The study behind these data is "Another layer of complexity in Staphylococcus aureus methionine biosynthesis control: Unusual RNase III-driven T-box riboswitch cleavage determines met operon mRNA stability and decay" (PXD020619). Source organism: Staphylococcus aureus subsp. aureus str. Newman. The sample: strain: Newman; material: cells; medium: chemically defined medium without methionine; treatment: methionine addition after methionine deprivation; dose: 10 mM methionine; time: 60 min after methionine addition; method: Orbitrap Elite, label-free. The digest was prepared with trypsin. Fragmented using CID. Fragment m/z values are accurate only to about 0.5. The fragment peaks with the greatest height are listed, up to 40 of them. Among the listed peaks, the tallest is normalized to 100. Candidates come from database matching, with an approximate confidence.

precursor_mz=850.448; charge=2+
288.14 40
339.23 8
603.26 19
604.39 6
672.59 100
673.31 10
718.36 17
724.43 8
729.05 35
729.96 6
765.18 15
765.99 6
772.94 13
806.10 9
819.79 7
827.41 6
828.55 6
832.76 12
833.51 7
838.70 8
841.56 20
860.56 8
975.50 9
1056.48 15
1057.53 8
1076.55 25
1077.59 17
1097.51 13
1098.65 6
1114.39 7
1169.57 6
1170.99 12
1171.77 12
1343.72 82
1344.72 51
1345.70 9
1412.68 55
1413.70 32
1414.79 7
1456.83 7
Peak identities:
mz,ion
288.14,y2+
339.23,b3-H2O+
603.26,y5+
604.39,y5+ isotope
672.59,y12++
718.36,y6+
729.05,y13++
841.56,precursor-H2O++
975.50,y8+
1076.55,y9+
1077.59,y9+ isotope
1097.51,b10+
1098.65,b10+ isotope
1343.72,y12+
1344.72,y12+ isotope
1412.68,b13+
1413.70,b13+ isotope
1456.83,y13+
Best candidate: [+57.0215]-VSLPGITEKDAEDIR (confidence 70%)
Neutral mass: 1698.881 Da